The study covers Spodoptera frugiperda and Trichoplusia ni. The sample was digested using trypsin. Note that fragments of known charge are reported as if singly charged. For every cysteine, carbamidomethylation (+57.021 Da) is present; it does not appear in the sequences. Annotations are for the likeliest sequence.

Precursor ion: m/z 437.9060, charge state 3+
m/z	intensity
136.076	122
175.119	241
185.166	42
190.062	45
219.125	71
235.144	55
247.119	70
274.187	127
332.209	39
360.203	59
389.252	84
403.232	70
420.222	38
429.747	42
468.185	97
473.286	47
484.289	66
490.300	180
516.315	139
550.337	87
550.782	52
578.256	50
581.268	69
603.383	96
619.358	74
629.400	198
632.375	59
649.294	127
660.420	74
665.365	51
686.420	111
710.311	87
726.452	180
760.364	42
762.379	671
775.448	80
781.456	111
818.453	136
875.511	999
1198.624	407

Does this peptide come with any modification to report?
No reportable modification.

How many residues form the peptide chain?
10 residues in total.

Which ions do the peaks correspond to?
ion	m/z
b6	762.379
y9	1198.624
y1	175.119
y2	274.187
Imm-Y	136.076
y4	550.337
b4	484.289
y5	665.365
a2	185.166
y3-NH3	420.222

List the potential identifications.
IVRDYDIYVR, 0.99

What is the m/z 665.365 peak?
The ion y5 gives the peak at m/z 665.365; it corresponds to the last 5 residues (DIYVR), charge 1+.